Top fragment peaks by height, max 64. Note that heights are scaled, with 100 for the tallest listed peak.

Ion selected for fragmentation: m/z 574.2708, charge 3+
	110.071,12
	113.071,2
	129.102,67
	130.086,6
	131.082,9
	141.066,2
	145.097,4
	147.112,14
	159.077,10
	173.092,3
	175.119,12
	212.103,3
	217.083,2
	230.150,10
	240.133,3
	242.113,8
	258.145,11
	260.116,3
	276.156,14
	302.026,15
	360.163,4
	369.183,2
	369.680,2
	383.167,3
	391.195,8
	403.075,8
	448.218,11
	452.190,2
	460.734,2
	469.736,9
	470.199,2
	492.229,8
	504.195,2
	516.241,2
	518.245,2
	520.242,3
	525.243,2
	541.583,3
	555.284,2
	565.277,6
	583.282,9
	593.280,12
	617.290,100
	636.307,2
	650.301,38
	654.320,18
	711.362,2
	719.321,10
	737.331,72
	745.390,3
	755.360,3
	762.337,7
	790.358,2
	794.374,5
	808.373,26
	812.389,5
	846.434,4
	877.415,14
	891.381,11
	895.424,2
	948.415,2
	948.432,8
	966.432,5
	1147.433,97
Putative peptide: GTHSSLATGTASGTSEEK (near certain, 99%)
PTMs: none | Error: -0.3 ppm | Intensity explained: 55% | Bond coverage: 14 of 17 | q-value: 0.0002 | Species: Trypanosoma brucei | Measured neutral mass: 1719.791 Da
Assignments:
	110.071,12 immonium H
	113.071,2 n/a
	129.102,67 y1-18
	130.086,6 y1-17
	131.082,9 a2
	141.066,2 b2-18
	145.097,4 AT-28 internal
	147.112,14 y1
	159.077,10 b2
	173.092,3 AT internal
	175.119,12 n/a
	212.103,3 n/a
	217.083,2 SE internal
	230.150,10 n/a
	240.133,3 n/a
	242.113,8 n/a
	258.145,11 y2-18
	260.116,3 n/a
	276.156,14 y2
	302.026,15 n/a
	360.163,4 y7-18^2
	369.183,2 b8-18^2
	369.680,2 n/a
	383.167,3 b4
	391.195,8 n/a
	403.075,8 n/a
	448.218,11 b10-18^2
	452.190,2 b5-18
	460.734,2 n/a
	469.736,9 n/a
	470.199,2 b5
	492.229,8 y4
	504.195,2 n/a
	516.241,2 n/a
	518.245,2 n/a
	520.242,3 n/a
	525.243,2 y11-18^2
	541.583,3 n/a
	555.284,2 a6
	565.277,6 b6-18
	583.282,9 b6
	593.280,12 y5
	617.290,100 n/a
	636.307,2 b7-18
	650.301,38 y6
	654.320,18 b7
	711.362,2 n/a
	719.321,10 y7-18
	737.331,72 y7
	745.390,3 n/a
	755.360,3 b8
	762.337,7 n/a
	790.358,2 y8-18
	794.374,5 b9-18
	808.373,26 y8
	812.389,5 b9
	846.434,4 n/a
	877.415,14 n/a
	891.381,11 n/a
	895.424,2 b10-18
	948.415,2 n/a
	948.432,8 y10-18
	966.432,5 y10
	1147.433,97 n/a

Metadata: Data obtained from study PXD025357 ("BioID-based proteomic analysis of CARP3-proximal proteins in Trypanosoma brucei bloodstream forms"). The sample analysed here came from Trypanosoma brucei. Sample conditions: material: cells; time: bloodstream form. The protein sample was treated with trypsin for digestion. Tandem mass spectra were obtained on Q Exactive. Processing: isotope clusters collapsed and converted to charge 1; other peaks left as measured.